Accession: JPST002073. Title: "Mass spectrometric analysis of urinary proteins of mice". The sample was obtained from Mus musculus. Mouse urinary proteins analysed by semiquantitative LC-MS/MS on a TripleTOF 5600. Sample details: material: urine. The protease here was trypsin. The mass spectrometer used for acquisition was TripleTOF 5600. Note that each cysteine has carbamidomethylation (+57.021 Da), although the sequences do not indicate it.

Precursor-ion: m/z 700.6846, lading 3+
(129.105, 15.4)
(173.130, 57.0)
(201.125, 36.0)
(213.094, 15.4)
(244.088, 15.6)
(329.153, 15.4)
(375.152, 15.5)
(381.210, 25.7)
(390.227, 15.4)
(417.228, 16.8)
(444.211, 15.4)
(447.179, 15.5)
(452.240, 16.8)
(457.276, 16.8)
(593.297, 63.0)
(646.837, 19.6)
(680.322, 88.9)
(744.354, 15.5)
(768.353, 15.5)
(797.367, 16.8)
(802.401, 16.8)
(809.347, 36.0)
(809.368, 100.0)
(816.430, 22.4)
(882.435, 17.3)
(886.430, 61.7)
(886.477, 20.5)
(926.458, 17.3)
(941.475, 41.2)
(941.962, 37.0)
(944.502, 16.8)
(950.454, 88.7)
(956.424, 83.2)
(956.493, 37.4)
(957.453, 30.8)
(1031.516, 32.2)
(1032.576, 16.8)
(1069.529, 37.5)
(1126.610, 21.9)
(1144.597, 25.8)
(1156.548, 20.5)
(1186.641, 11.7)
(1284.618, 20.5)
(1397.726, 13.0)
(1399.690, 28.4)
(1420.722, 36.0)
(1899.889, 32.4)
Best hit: SLQDMKLQSLFESPDFSK
Conf.: 0.99
Formula: C93H146N22O31S
Calculated monoisotopic mass: 2099.0245 Da
Mass error: +3.6 ppm
Intensity explained: 68%
Backbone bonds with an ion: 11 of 17
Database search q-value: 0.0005
Taxon: Mus musculus
Stretches of unproven order: S1-L2, M5-L7, P14-D15, F16-K18
Peak assignments: 173.130 (a2); 201.125 (b2); 381.210 (y3); 444.211 (b4); 457.276 (internal KLQS); 593.297 (y5); 680.322 (y6); 809.368 (y7); 816.430 (b7); 886.430 (y15(2+)); 941.475 (y16-18(2+)); 941.962 (y16-17(2+)); 944.502 (b8); 950.454 (y16(2+)); 956.424 (y8); 1031.516 (b9); 1069.529 (y9); 1126.610 (b10-18); 1144.597 (b10); 1156.548 (y10); 1284.618 (y11); 1420.722 (b12); 1899.889 (y16)